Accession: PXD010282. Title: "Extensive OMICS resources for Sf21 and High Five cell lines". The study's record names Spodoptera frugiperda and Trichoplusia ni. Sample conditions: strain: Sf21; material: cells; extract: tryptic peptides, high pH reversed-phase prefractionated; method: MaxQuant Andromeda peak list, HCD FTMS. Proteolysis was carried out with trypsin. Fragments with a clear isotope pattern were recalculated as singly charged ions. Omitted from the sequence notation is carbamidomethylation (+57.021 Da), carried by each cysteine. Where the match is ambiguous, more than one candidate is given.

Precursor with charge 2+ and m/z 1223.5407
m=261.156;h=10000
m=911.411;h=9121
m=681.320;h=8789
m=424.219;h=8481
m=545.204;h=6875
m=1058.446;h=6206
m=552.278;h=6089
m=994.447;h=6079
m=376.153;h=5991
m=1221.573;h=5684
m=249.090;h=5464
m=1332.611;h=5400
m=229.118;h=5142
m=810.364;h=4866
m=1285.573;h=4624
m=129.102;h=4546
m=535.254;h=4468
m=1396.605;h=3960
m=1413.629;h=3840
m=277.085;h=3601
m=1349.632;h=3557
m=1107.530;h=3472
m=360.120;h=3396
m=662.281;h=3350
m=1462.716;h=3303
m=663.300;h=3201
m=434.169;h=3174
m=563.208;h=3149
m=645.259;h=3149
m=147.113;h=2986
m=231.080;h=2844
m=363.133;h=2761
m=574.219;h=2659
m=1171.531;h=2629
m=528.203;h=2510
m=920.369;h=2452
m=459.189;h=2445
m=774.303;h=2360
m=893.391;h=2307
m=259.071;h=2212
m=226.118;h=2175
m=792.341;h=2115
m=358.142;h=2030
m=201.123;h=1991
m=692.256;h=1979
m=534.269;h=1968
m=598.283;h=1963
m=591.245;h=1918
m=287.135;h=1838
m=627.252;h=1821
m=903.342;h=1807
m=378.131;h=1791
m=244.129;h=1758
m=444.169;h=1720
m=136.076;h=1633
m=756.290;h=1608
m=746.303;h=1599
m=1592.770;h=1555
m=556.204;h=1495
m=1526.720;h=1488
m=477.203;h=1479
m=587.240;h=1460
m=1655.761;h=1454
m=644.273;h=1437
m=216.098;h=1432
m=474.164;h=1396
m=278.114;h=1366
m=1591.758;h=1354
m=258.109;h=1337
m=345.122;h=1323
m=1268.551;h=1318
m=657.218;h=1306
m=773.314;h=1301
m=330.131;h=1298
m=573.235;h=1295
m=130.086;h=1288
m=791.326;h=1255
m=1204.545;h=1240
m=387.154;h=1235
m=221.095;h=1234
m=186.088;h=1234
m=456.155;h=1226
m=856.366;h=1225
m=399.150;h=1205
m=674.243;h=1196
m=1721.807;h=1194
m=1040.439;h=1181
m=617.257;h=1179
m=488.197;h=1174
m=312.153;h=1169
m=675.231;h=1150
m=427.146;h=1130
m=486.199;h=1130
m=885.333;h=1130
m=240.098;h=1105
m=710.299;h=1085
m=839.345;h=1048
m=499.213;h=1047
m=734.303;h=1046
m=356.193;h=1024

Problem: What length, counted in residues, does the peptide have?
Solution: 20 residues.

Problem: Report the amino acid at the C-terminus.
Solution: Lysine [K].

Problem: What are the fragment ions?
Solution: y2 at 261.156 | y7 at 911.411 | y5 at 681.320 | y3 at 424.219 | y8 at 1058.446 | y4 at 552.278 | y8-CH4SO at 994.447 | b3 at 376.153 | y10-CH4SO at 1221.573 | M(+15.99)T internal at 249.090 | b2 at 229.118 | y6 at 810.364 | y10 at 1285.573 | y1-H2O at 129.102 | y4-NH3 at 535.254 | y11-NH3 at 1396.605 | y11 at 1413.629 | EM(+15.99) internal at 277.085 | y11-CH4SO at 1349.632 | y9-CH4SO at 1107.530 | EM(+15.99)T-H2O internal at 360.120 | b6 at 662.281 | y12-CH4SO at 1462.716 | M(+15.99)TNA internal at 434.169 | b6-NH3 at 645.259 | y1 at 147.113 | M(+15.99)T-H2O internal at 231.080 | M(+15.99)TN internal at 363.133 | b5-NH3 at 574.219 | y9 at 1171.531 | b8 at 920.369 | b4-H2O at 459.189 | b7-NH3 at 774.303 | b3-H2O at 358.142 | a2 at 201.123 | y4-H2O at 534.269 | b6-CH4SO at 598.283 | b5 at 591.245 | TNA internal at 287.135 | b8-NH3 at 903.342 | EM(+15.99)T internal at 378.131 | y2-NH3 at 244.129 | NAEE internal at 444.169 | immonium Y at 136.076 | y13-CH4SO M+1 at 1592.770 | y12 at 1526.720 | b4 at 477.203 | y13 at 1655.761 | b6-H2O at 644.273 | TN internal at 216.098 | YN internal at 278.114 | y13-CH4SO at 1591.758 | EQ internal at 258.109 | M(+15.99)TN-H2O internal at 345.122 | y10-NH3 at 1268.551 | b7-H2O at 773.314 | AEE internal at 330.131 | b5-H2O at 573.235 | y1-NH3 at 130.086 | b7 at 791.326 | EEQ internal at 387.154 | M(+15.99)T-CO internal at 221.095 | NA internal at 186.088 | b8-CH4SO at 856.366 | y8-H2O at 1040.439 | TEEQ internal at 488.197 | b3-CH4SO at 312.153 | EQ-H2O internal at 240.098 | IQN internal at 356.193

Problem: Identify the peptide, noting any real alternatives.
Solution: VEM(+15.99)TNAEEIQNLM(+15.99)TEEQYNK
Confidence: very strong, 99%
Competing matches: n/a

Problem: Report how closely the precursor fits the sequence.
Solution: The m/z calculates to 1223.5411, so the error is -0.3 ppm.

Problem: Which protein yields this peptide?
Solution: Glycine cleavage system H protein (LOC118272938, A0A9R0D9Q7, Spodoptera frugiperda), residues 140 to 159 (other genes whose proteins hold it: 1).